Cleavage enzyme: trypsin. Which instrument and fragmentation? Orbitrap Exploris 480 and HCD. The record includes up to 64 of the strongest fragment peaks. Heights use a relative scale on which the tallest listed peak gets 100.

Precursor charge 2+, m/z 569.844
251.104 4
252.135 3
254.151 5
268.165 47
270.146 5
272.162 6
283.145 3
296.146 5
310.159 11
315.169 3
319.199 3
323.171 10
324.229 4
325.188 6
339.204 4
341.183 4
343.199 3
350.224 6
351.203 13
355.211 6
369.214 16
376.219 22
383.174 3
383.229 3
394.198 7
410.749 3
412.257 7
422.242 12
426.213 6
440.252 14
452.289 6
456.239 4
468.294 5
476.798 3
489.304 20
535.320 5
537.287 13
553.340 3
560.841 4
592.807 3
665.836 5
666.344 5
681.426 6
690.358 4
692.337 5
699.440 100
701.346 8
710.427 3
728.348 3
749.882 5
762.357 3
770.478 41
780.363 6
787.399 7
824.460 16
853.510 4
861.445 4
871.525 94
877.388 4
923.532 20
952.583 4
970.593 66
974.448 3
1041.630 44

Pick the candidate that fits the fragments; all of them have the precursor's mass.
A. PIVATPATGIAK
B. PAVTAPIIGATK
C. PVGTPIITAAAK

Selected: B, PAVTAPIIGATK. b and y ions that find a matching peak: 2 for A, 12 for B and 2 for C.

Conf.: almost certain
Fragment annotation: y3+ 319.20, y4+ 376.22, y5+ 489.30, y7+ 699.44, y7++ 350.22, y8+ 770.48, y9+ 871.53, y10+ 970.59, y11+ 1041.63, b3+ 268.17, b4+ 369.21, b5+ 440.25, y7-H2O+ 681.43, y9-H2O+ 853.51, y10-H2O+ 952.58, y10-H2O++ 476.80, b4-H2O+ 351.20, b5-H2O+ 422.24, a5+ 412.26, precursor-H2O++ 560.84, int(TAP-H2O) 252.14, int(AVT-H2O) 254.15, int(TAP) 270.15, int(AVT) 272.16, int(PII) 324.23, int(AVTA) 343.20, int(TAPI) 383.23, int(PIIGA) 452.29